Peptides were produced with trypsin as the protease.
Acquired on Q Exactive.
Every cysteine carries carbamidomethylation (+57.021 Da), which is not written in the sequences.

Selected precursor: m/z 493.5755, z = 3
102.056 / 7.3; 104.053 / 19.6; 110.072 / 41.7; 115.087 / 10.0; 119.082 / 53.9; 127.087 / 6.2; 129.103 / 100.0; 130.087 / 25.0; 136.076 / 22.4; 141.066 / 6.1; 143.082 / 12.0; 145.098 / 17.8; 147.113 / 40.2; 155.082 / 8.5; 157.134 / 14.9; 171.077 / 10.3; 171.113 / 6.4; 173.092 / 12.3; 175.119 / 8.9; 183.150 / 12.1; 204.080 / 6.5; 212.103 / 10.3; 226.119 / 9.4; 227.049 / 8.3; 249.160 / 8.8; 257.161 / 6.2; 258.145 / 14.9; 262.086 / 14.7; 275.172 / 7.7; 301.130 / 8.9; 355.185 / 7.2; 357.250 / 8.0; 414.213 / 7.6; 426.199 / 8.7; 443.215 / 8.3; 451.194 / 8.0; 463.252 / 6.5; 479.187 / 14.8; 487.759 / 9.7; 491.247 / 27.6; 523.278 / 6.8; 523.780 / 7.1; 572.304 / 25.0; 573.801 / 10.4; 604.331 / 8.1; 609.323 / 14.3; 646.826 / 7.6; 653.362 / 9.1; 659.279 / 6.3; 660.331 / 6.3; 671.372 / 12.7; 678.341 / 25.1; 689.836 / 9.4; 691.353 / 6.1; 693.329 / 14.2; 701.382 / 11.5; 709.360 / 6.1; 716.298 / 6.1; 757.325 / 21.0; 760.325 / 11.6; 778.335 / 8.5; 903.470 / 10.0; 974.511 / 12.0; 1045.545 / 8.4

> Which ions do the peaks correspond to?
mz,ion
147.113,y1 +K
357.250,y3 +PL
903.470,y7
974.511,y8 +A
487.759,y8^2
1045.545,y9 +A
523.278,y9^2
573.801,y10^2 +T
609.323,y11^2 +A
262.086,b2 +TC
129.103,y1-H2O
130.087,y1-NH3
659.279,b7-H2O
102.056,immonium E
523.780,y9^2+i

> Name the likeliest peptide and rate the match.
TCATAATCREPLK, 99%

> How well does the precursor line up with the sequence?
Calc. m/z 493.5745, error +2.0 ppm.

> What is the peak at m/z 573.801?
m/z 573.801 is identified as y10^2, representing the last 10 residues (TAATCREPLK), charge 2+.

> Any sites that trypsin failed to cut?
The number of missed sites is 1: after R9.